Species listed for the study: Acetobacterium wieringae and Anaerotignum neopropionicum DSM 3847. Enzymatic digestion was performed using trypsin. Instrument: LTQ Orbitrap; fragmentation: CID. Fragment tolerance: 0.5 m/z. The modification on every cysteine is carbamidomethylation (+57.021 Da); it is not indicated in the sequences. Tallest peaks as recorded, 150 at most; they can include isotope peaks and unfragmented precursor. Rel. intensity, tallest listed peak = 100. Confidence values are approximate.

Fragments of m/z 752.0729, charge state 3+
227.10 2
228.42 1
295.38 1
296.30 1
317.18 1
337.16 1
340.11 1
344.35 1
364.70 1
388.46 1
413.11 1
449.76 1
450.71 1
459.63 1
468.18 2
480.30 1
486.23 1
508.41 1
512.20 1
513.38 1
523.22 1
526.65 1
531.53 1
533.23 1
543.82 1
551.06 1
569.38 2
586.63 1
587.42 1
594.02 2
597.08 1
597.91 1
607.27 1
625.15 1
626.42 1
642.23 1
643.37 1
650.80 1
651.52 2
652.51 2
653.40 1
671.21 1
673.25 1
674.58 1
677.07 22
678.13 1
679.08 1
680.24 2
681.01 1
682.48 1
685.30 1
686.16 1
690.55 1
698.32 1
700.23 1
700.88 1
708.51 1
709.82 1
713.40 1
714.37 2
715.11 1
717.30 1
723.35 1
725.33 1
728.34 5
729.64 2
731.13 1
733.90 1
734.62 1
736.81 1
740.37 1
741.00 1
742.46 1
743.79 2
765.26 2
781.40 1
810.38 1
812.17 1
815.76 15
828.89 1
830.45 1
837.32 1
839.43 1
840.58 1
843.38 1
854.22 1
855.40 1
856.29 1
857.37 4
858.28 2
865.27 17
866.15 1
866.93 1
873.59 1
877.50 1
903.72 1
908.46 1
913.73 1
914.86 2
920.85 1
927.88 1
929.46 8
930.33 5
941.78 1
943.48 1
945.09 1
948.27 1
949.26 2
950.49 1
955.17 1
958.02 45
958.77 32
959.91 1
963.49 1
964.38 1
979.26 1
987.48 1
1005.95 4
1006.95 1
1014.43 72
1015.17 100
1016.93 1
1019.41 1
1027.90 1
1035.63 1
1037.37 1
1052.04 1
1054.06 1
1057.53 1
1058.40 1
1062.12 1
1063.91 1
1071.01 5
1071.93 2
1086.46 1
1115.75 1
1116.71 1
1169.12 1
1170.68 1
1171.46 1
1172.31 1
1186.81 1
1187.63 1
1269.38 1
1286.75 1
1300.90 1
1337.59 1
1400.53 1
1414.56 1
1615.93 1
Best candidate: ILIGEVTEVDVTKEPFAHEK 0.99
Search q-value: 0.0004
Protein match: Aldehyde-alcohol dehydrogenase (adhE, A0A136WFY6)
Protein positions: 333-352
Organism: Anaerotignum neopropionicum
Precursor neutral mass: 2253.197 Da
Order not shown by the fragments: T7-K13, P15-K20
Assignments: 728.34: y6, 857.37: y7 +E, 815.76: y14(2+), 865.27: y15(2+) +V, 929.46: y16(2+) +E, 958.02: y17(2+) +G, 1014.43: y18(2+) +I, 677.07: y18(3+), 1071.01: y19(2+) +L, 858.28: y7 iso1